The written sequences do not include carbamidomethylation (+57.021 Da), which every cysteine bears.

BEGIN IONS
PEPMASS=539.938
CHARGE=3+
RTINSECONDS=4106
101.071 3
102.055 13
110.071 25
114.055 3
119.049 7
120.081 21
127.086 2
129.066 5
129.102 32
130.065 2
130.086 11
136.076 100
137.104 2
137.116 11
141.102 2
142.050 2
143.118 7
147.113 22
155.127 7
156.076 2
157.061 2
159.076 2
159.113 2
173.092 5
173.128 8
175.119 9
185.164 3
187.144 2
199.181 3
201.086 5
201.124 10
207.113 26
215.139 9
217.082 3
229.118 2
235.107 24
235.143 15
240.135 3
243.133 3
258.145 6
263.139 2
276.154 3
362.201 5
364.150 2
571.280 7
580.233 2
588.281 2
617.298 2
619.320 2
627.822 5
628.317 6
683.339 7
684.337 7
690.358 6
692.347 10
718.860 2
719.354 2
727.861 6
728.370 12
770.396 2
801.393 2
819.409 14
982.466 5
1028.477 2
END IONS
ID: YAELLEEHRNSQ[+0.9840]K
P(correct): 55%
Could also be: YAELLEEHRN[+0.9840]SQK (prob. 45%)
Protein match: Alpha-taxilin (TXLNA, P40222)
Residues: 196-208
Protein's organism: Homo sapiens
Observed mass: 1616.792 Da
Peaks accounted for under the best match: {"imm(Y)": 136.08, "y(1)-18": 129.10, "a(2)": 207.11, "imm(H)": 110.07, "b(2)": 235.11, "y(1)": 147.11, "imm(E)": 102.06, "y(1)-17": 130.09, "y(11)^2": 692.35, "int(EL-28)": 215.14, "b(9)^2": 571.28, "y(11)-18^2": 683.34, "y(2)-18": 258.15, "b(10)^2": 628.32, "y(12)^2": 727.86, "y(3)-18^2": 173.09, "y(10)^2": 627.82, "int(AE)": 201.09, "y(2)": 276.15, "int(SQ[+0.9840])": 217.08, "int(EL)": 243.13, "y(8)": 1028.48, "y(6)": 770.40, "b(6)": 719.35, "b(3)": 364.15, "y(12)-18^2": 718.86, "y(10)-17^2": 619.32}

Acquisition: The sample material stems from Homo sapiens. Proteolysis was carried out with trypsin. Fragmentation | HCD.